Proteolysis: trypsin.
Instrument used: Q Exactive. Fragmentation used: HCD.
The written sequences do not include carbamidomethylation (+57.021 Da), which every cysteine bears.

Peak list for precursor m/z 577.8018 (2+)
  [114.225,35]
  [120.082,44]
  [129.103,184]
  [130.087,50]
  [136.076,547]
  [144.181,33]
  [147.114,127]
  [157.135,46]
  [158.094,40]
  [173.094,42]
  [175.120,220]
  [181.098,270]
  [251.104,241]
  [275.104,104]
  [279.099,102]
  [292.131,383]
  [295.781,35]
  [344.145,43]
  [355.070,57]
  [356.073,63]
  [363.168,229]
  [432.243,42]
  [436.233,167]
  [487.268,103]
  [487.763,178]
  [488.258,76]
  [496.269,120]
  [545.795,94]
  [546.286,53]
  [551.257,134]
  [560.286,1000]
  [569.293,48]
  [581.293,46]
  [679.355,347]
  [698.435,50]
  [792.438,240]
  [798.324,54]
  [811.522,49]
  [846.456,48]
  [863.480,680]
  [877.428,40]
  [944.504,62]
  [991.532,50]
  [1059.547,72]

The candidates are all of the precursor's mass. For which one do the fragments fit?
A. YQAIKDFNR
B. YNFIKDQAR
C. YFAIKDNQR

A: YQAIKDFNR.

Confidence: confident
Annotation: 120.082 (imm F); 136.076 (imm Y); 158.094 (y1-NH3); 175.120 (y1); 275.104 (b2-NH3); 292.131 (b2); 363.168 (b3); 432.243 (y7 2+); 436.233 (y3); 487.268 (y8-H2O 2+); 487.763 (y8-NH3 2+); 496.269 (y8 2+); 551.257 (y4); 569.293 (precursor-NH3 2+); 679.355 (y5); 792.438 (y6); 846.456 (y7-NH3); 863.480 (y7); 991.532 (y8)